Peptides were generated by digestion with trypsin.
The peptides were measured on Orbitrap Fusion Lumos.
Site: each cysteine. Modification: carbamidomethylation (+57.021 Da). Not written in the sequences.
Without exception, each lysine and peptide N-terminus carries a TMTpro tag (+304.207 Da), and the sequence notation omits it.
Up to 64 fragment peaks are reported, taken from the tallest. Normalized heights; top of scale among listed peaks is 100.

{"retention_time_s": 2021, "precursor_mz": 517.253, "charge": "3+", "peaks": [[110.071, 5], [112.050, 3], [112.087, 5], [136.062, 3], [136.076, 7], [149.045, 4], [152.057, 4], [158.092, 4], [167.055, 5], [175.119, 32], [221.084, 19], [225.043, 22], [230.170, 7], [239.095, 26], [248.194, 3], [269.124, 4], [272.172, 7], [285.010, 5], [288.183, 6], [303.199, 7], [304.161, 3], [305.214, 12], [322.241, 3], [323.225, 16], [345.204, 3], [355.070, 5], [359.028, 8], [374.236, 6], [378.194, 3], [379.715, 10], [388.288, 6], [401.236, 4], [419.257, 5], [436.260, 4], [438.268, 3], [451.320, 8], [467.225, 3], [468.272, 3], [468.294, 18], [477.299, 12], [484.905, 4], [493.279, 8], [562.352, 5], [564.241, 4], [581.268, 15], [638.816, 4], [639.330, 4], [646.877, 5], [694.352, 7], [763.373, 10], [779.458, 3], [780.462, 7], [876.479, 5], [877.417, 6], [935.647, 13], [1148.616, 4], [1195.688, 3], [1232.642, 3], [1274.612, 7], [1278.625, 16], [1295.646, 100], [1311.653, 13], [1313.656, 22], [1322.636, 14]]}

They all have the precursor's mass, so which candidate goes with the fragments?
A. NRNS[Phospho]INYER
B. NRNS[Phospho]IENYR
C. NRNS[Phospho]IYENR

A; NRNS[Phospho]INYER.

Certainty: 0.99
Peaks accounted for: 112.087: imm(R-NH3), 136.076: imm(Y), 158.092: y1-NH3, 175.119: y1, 288.183: b2(2+), 304.161: y2, 305.214: whole tag, 345.204: b3(2+), 379.715: b4-H3PO4(2+), 419.257: b1, 436.260: b5-H3PO4(2+), 467.225: y3, 493.279: b6-H3PO4(2+), 564.241: y4-NH3, 581.268: y4, 639.330: b8-H3PO4(2+), 694.352: y5, 763.373: y6-H3PO4, 877.417: y7-H3PO4, 1148.616: b7-H3PO4